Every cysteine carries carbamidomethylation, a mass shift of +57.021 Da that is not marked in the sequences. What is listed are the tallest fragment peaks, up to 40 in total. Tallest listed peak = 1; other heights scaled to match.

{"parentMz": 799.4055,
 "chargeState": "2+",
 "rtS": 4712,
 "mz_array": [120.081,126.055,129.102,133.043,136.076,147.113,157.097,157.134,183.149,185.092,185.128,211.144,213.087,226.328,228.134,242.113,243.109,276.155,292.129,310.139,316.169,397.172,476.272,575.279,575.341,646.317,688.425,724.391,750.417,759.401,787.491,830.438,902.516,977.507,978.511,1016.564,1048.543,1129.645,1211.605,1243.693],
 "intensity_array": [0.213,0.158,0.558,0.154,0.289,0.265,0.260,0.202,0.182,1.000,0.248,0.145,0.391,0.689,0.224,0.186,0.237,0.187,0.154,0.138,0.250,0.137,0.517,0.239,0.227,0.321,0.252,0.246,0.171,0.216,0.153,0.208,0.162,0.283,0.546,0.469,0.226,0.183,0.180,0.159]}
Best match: ALMAYAFALAGNQEK
Chance of being right: 99%
Molecular formula: C72H112N18O21S | Bond coverage: 11 of 14 | Observed mass: 1596.796 Da
Interpreted peaks: {"y1-H2O": 129.102, "y6": 646.317, "Imm-Y": 136.076, "y9": 977.507, "y1": 147.113, "b3": 316.169, "b2": 185.128, "y5": 575.279, "internal-AGN": 243.109, "y10": 1048.543, "y7": 759.401, "Imm-F": 120.081, "y8": 830.438, "a2": 157.134, "y2": 276.155, "y11": 1211.605}
Likely also present: LNQNLNDVLVSLEK [z=2] - b2 228.134, y4 476.272, y5 575.341, y6 688.425, y7 787.491, y8 902.516, y9 1016.564, y10 1129.645, y11 1243.693

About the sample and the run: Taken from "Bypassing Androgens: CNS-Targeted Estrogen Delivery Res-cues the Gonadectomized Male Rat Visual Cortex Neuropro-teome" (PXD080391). Sample species: Rattus norvegicus. Experimental condition: strain: Brown Norway; material: visual cortex. Cleavage enzyme: trypsin. Source instrument: Orbitrap Exploris 480.